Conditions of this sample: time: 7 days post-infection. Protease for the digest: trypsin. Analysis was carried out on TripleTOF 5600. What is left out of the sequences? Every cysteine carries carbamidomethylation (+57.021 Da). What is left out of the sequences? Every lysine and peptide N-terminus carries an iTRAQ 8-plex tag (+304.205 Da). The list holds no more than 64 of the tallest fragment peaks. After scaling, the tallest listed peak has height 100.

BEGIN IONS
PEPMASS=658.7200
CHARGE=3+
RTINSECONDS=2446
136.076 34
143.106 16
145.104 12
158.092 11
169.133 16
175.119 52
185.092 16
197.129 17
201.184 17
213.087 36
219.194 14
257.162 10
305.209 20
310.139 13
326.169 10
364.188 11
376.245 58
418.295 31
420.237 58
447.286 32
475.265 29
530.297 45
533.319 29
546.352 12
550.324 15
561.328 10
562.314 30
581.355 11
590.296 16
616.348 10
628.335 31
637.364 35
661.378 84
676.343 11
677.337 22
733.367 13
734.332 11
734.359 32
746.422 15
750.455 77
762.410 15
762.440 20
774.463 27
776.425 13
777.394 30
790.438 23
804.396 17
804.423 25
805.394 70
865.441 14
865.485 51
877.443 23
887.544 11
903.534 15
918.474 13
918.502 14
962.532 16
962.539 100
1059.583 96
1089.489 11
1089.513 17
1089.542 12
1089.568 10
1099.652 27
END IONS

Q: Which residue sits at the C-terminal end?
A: That is arginine (R).

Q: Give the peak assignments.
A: 158.092: y1-NH3, 175.119: y1, 257.162: y2-NH3, 305.209: whole tag, 420.237: b1, 533.319: b2, 550.324: y10^2, 762.440: b4, 790.438: y7, 903.534: y8, 1099.652: y10

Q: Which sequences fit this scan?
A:
1. DLTQLPVITSNTIVR	0.98

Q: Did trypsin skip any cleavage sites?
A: None were missed.

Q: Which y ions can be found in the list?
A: y1, y7, y8 and y10.